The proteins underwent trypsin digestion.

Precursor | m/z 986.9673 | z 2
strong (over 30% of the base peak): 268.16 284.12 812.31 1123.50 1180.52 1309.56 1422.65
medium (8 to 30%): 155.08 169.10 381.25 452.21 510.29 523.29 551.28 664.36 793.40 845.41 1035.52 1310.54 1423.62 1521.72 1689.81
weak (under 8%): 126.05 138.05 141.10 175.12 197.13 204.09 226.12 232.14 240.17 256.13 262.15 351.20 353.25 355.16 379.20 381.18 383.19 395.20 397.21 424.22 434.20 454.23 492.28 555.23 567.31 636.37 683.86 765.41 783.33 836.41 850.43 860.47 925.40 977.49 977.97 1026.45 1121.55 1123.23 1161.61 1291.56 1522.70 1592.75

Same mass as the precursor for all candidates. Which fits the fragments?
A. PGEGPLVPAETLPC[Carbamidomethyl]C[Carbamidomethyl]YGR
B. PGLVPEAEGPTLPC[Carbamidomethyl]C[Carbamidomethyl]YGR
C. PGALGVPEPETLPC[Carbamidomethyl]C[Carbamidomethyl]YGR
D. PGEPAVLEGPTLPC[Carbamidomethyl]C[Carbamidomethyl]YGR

D - PGEPAVLEGPTLPC[Carbamidomethyl]C[Carbamidomethyl]YGR.

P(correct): 99%
Assigned peaks: 1180.52 is y10+, 1422.65 is y12+, 812.31 is y6+, 1309.56 is y11+, 284.12 is b3+, 1123.50 is y9+, 268.16 is PAV internal, 551.28 is b6+, 452.21 is b5+, 169.10 is PA internal, 523.29 is a6+, 845.41 is y15++, 510.29 is PAVLE internal, 381.25 is PAVL internal, 664.36 is b7+, 1689.81 is y15+, 1521.72 is y13+, 155.08 is b2+, 793.40 is b8+, 256.13 is a3+, 424.22 is a5+, 1291.56 is y11-H2O+, 925.40 is y7+, 636.37 is a7+, 381.18 is b4+, 175.12 is y1+, 1592.75 is y14+, 567.31 is PAVLEG internal, 397.21 is EPAV internal, 1161.61 is b12+, 232.14 is y2+, 977.97 is precursor-H2O++, 355.16 is GEPA internal, 141.10 is PA-CO internal, 434.20 is b5-H2O+, 555.23 is y4+, 850.43 is b9+, 765.41 is a8+, 836.41 is y15-H2O++, 395.20 is y3+, 1026.45 is y8+, 1522.70 is y13+ isotope